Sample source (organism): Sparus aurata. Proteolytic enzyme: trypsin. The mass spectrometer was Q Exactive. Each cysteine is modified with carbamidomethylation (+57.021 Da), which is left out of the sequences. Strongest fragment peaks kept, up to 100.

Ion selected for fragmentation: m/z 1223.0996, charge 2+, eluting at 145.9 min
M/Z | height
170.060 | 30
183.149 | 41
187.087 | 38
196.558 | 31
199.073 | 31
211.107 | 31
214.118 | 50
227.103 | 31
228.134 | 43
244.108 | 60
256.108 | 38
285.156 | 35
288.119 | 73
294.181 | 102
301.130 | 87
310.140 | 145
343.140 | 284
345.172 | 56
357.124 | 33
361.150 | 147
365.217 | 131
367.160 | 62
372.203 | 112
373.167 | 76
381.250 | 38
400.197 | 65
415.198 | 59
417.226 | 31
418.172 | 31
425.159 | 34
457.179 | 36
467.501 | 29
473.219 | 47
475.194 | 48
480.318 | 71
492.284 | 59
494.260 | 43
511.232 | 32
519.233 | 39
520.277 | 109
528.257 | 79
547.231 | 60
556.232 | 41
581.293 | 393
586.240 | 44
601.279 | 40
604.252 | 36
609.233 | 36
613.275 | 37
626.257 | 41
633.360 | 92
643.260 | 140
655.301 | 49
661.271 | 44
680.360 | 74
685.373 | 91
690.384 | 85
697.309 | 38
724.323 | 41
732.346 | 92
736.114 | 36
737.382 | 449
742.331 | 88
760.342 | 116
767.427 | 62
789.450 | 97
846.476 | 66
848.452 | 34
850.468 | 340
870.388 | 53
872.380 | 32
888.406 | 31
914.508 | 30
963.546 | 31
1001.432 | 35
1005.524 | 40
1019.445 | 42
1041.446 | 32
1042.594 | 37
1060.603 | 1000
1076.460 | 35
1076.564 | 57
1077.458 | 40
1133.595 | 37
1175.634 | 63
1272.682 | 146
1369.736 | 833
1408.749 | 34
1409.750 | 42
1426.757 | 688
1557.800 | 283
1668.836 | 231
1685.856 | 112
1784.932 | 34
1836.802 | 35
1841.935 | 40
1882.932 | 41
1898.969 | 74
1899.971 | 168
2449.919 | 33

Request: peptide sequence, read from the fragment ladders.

The precursor sits at m/z 1223.0996 with charge 2+, so the neutral mass is 2444.185 Da.

y ladder, starting at 19.018 for water plus a proton, read from the C-terminus:
y2 294.181: +275.163 = maybe F + K; order not shown
y3 365.217: +71.036 = A
y4 494.260: +129.043 = E
y5 581.293: +87.033 = S
y6 680.360: +99.067 = V
y7 737.382: +57.022 = G
y8 850.468: +113.086 = L/I
y9 963.546: +113.078 = L/I
y10 1060.603: +97.057 = P
y11 1175.634: +115.031 = D
y12 1272.682: +97.048 = P
y13 1369.736: +97.054 = P
y14 1426.757: +57.021 = G
y15 1557.800: +131.043 = M
y16 1685.856: +128.056 = Q
y17 1784.932: +99.076 = V
y18 1841.935: +57.003 = G
y19 1898.969: +57.034 = G
Delta mass, final y ion to intact peptide (MH+): 546.22 = an unresolved gap

b series, read from the N-terminus, beginning at a proton (1.007):
b? 361.150: +360.143 = an unresolved gap
b? 547.231: +186.081 = W
b? 604.252: +57.021 = G
b? 661.271: +57.019 = G
b? 760.342: +99.071 = V
b? 888.406: +128.064 = Q
b? 1019.445: +131.039 = M
b? 1076.460: +57.015 = G

Reading, N- to C-terminus: {360.143}WGGVQMGPPDPLLGVSEA{275.163} (unresolved stretches are given as masses). Read L as L or I.

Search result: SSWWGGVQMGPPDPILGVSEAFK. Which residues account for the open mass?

Gap 360.143 -> SSW (360.143)
Gap 275.163 -> FK (275.163)
Its calculated mass is 2444.183 Da, and the precursor gives 2444.185.

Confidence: secure
Interpreted peaks:
- 214.118: int. GGV
- 228.134: int. VQ
- 244.108: int. WG
- 285.156: int. GVQ
- 288.119: int. SEA
- 294.181: y2
- 301.130: int. WGG
- 310.140: int. PPD
- 343.140: b3-H2O
- 345.172: int. WW-CO
- 361.150: b3
- 365.217: y3
- 367.160: int. GPPD
- 373.167: int. WW
- 381.250: int. PILG
- 400.197: int. WGGV
- 480.318: int. PILGV
- 494.260: y4
- 519.233: a4
- 520.277: int. PPDPI
- 547.231: b4
- 581.293: y5
- 586.240: b5-H2O
- 604.252: b5
- 633.360: int. PPDPIL
- 643.260: b6-H2O
- 661.271: b6
- 680.360: y6
- 685.373: y13^2
- 732.346: a7
- 737.382: y7
- 742.331: b7-H2O
- 760.342: b7
- 850.468: y8
- 870.388: b8-H2O
- 888.406: b8
- 963.546: y9
- 1001.432: b9-H2O
- 1019.445: b9
- 1042.594: y10-H2O
- 1060.603: y10
- 1076.460: b10
- 1077.458: b10 iso1
- 1175.634: y11
- 1272.682: y12
- 1369.736: y13
- 1408.749: y14-H2O
- 1409.750: y14-H2O iso1
- 1426.757: y14
- 1557.800: y15
- 1668.836: y16-NH3
- 1685.856: y16
- 1784.932: y17
- 1841.935: y18
- 1898.969: y19
- 1899.971: y19 iso1